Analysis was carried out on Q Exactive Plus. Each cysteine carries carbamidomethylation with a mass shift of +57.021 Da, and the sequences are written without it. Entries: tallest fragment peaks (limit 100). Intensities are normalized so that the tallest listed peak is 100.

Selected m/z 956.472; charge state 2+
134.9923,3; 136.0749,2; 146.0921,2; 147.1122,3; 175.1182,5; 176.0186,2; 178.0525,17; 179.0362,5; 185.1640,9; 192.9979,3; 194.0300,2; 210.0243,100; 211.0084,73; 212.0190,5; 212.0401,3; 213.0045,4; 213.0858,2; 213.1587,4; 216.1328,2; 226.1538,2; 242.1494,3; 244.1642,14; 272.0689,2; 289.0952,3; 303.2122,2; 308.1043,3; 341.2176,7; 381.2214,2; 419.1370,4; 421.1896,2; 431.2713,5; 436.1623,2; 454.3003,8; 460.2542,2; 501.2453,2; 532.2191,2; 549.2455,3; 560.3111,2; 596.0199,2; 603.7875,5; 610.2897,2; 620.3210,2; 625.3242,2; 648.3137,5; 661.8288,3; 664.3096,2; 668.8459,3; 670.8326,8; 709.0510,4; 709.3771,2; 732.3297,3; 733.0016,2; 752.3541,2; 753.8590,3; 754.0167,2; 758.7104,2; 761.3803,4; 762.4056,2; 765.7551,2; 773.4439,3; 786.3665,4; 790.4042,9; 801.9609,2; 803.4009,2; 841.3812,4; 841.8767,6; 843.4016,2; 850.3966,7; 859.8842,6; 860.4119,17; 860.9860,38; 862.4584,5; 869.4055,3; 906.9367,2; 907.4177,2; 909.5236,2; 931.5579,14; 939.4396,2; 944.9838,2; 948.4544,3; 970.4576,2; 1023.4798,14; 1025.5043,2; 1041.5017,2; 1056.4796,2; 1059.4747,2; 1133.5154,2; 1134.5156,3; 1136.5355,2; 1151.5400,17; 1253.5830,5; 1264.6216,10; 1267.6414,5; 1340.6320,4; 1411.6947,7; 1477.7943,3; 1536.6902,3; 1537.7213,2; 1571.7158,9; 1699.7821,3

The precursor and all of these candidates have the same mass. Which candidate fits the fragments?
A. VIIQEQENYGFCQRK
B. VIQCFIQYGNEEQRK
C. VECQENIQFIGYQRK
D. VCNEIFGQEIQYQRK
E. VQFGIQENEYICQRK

B.

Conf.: very high, 99%
Annotation: 147.11 -> y1, 303.21 -> y2, 431.27 -> y3, 560.31 -> y4, 803.40 -> y6, 860.41 -> y7, 1023.48 -> y8, 1151.54 -> y9, 1264.62 -> y10, 1411.69 -> y11, 1571.72 -> y12, 786.37 -> y12 2+, 1699.78 -> y13, 850.40 -> y13 2+, 906.94 -> y14 2+, 213.16 -> b2, 341.22 -> b3, 501.25 -> b4, 648.31 -> b5, 843.40 -> y7-NH3, 1133.52 -> y9-H2O, 1134.52 -> y9-NH3, 841.38 -> y13-H2O 2+, 841.88 -> y13-NH3 2+, 185.16 -> a2, 620.32 -> a5, 421.19 -> int CFI, 436.16 -> int QCF, 549.25 -> int IQCF, 136.07 -> Y immonium